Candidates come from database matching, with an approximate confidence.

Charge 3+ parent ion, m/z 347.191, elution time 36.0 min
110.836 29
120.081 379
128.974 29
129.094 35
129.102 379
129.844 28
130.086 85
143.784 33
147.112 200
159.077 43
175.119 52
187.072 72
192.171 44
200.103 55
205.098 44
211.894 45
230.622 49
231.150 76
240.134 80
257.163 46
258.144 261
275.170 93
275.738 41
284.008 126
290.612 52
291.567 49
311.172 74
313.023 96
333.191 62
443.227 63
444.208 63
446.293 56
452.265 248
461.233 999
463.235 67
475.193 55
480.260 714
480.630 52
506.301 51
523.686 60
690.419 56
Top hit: KFGFVDAQK
Estimated confidence: 99%
Mods: none | Elemental formula: C49H74N12O13 | Share of listed intensity explained: 74% | From protein: Pre-mRNA-processing-splicing factor 8 (PRPF8, Q6P2Q9) | Taxon: Homo sapiens
Peak annotations: 120.081 -> imm. F | 129.102 -> y1-H2O | 130.086 -> y1-NH3 | 147.112 -> y1 | 159.077 -> DA-CO internal | 187.072 -> DA internal | 200.103 -> AQ internal | 205.098 -> FG internal | 258.144 -> y2-NH3 | 275.170 -> y2 | 333.191 -> b3 | 443.227 -> y4-H2O | 444.208 -> y4-NH3 | 452.265 -> a4 | 461.233 -> y4 | 463.235 -> b4-NH3 | 480.260 -> b4

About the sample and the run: organism=Homo sapiens. Enzyme: trypsin. Fragmented by HCD.